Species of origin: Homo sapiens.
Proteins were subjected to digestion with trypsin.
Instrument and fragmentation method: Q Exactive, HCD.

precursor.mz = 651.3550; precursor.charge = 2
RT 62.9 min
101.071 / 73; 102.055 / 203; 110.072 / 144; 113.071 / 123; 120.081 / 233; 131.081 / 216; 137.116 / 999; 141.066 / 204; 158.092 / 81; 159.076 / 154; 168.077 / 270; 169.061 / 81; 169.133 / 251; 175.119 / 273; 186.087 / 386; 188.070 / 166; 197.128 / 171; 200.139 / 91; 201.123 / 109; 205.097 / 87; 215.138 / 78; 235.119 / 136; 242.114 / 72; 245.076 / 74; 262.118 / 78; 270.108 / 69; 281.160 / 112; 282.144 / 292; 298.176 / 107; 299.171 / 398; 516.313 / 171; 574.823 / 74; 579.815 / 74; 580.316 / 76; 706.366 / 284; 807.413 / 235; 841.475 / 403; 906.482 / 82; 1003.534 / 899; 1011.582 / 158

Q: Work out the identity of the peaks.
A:
* 175.12 = y1
* 706.37 = y5
* 807.41 = y6
* 906.48 = y7
* 1003.53 = y8
* 186.09 = b2
* 299.17 = b3
* 168.08 = b2-H2O
* 169.06 = b2-NH3
* 281.16 = b3-H2O
* 282.14 = b3-NH3
* 101.07 = a1
* 158.09 = a2
* 169.13 = internal PV-CO
* 197.13 = internal PV
* 201.12 = internal VT
* 298.18 = internal PVT
* 120.08 = imm(F)

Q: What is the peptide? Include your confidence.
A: QGLPVTPTFWR, probability 99%